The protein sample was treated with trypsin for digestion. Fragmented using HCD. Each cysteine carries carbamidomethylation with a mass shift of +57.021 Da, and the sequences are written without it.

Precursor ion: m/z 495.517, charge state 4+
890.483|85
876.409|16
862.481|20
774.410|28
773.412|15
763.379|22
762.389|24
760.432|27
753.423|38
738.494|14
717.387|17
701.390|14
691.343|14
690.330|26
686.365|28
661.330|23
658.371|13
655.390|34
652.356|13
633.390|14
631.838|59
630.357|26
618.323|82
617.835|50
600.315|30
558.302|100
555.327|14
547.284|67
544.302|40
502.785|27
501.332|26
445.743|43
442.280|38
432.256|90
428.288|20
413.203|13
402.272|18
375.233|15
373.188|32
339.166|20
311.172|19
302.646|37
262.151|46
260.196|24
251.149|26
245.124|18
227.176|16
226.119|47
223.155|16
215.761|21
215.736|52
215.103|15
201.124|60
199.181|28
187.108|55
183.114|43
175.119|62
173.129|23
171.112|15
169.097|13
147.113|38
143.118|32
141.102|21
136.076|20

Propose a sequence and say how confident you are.
RPSELVAHPQFVADGLSR
Estimated confidence: 0.99
Close rivals: none close

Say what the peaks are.
175.119,y1
262.151,y2
375.233,y3
432.256,y4
547.284,y5
618.323,y6
717.387,y7
753.423,b7
890.483,b8
445.743,b8++
558.302,b10++
631.838,b11++
774.410,b14++
245.124,y2-NH3
600.315,y6-H2O
373.188,int PQF

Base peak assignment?
mz=558.302; ion=b10++; description=the first 10 residues (RPSELVAHPQ), charge 2+

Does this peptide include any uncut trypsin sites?
No missed cleavages.